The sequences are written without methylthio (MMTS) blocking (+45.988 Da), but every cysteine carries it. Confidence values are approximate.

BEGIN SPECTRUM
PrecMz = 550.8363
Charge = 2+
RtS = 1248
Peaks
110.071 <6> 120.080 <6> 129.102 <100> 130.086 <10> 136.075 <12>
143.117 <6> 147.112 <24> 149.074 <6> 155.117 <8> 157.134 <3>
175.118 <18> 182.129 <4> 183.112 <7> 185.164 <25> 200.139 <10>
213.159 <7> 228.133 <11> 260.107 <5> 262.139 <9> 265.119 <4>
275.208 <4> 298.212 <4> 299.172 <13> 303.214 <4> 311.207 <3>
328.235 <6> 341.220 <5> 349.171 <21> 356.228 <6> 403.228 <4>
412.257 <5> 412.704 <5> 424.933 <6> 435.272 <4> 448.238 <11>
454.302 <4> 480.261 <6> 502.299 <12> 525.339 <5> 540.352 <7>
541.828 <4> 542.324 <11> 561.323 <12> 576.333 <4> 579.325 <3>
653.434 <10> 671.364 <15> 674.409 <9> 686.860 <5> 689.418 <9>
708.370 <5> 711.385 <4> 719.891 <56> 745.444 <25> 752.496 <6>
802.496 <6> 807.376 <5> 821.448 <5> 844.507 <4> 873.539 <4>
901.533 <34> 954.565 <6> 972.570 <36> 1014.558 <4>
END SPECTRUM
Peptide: KAGVAILVSDK, probability 99%
Modified residues: none
Chemical formula: C49H89N13O15
Calculated mass: 1099.6601 Da
Mass error: -1.9 ppm
Intensity explained: 58%
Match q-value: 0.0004
Protein: LINE-1 retrotransposable element ORF2 protein (O00370)
Residues: 71-81
Species: Homo sapiens
Measured neutral mass: 1099.658 Da
Ions assigned:
ion	m/z
y(1)	147.112
y(2)	262.139
y(3)	349.171
y(4)	448.238
y(5)	561.323
y(6)	674.409
y(7)	745.444
y(8)	844.507
y(9)	901.533
y(10)	972.570
b(2)	200.139
b(4)	356.228
b(6)	540.352
b(7)	653.434
b(8)	752.496
b(10)	954.565
y(1)-H2O	129.102
y(1)-NH3	130.086
b(2)-H2O	182.129
b(2)-NH3	183.112
a(4)	328.235
precursor-H2O(2+)	541.828
precursor-NH3(2+)	542.324
AGV internal	228.133
AIL internal	298.212
AGVA internal	299.172
GVAI internal	341.220

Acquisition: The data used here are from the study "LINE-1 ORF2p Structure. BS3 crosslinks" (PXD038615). The material is from Homo sapiens. Conditions of this sample: material: purified full-length ORF2p protein; treatment: BS3 cross-linker. The proteins had been digested by trypsin. Instrument used: Orbitrap Exploris 480. Fragmentation used: HCD.